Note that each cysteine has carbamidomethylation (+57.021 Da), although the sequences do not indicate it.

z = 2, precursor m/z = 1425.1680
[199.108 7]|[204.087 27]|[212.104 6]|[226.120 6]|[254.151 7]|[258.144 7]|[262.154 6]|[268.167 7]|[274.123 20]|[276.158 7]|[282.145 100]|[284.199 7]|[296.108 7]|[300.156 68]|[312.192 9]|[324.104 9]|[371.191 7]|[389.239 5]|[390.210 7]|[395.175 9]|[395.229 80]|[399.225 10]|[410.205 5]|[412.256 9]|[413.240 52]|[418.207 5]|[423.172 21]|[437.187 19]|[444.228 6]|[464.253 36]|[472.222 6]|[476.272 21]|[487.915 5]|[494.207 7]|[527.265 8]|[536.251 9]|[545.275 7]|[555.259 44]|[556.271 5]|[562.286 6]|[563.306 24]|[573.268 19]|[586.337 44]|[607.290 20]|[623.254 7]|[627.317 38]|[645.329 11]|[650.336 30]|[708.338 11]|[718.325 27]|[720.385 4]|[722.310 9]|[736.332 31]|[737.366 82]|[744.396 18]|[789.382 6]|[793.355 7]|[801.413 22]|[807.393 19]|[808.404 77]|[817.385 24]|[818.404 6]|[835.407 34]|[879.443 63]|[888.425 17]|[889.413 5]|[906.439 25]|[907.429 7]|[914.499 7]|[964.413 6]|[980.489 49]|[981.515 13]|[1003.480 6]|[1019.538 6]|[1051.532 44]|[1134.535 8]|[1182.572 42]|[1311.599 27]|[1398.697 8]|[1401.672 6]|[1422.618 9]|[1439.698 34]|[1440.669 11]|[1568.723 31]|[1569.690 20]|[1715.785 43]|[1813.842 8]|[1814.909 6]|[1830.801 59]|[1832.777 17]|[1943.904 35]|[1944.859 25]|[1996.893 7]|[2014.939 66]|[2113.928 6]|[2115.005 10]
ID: [+42.0106]-EKLCYVALDFEQEMATAASSSSLEK
Confidence: moderate, 80%
Next best: EK[+42.0106]LCYVALDFEQEMATAASSSSLEK (very low, 15%)
The doubt is over which residue is modified.
Measured neutral mass: 2848.321 Da
Fragment annotation for the leading candidate:
m/z 258.14: y2-18
m/z 274.12: int. LC
m/z 276.16: y2
m/z 282.15: b2-18
m/z 284.20: int. VAL
m/z 296.11: int. CY-28
m/z 300.16: b2
m/z 324.10: int. CY
m/z 389.24: y3
m/z 395.23: b3-18
m/z 399.23: int. VALD
m/z 413.24: b3
m/z 423.17: int. CYV
m/z 437.19: int. LCY
m/z 476.27: y4
m/z 494.21: int. CYVA
m/z 536.25: int. LCYV
m/z 545.28: a4
m/z 555.26: b4-18
m/z 563.31: y5
m/z 573.27: b4
m/z 650.34: y6
m/z 708.34: a5
m/z 718.33: b5-18
m/z 736.33: b5
m/z 737.37: y7
m/z 808.40: y8
m/z 817.39: b6-18
m/z 835.41: b6
m/z 879.44: y9
m/z 888.43: b7-18
m/z 889.41: b7-17
m/z 906.44: b7
m/z 980.49: y10
m/z 1019.54: b8
m/z 1051.53: y11
m/z 1134.54: b9
m/z 1182.57: y12
m/z 1311.60: y13
m/z 1422.62: y14-17
m/z 1568.72: y15
m/z 1715.79: y16
m/z 1830.80: y17
m/z 1943.90: y18
m/z 1996.89: y19-18
m/z 2014.94: y19

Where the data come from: Origin (species): Homo sapiens. Experimental condition: material: cell line; strain: CAOV3. The proteins were cleaved with trypsin. Peptide fragmentation: HCD.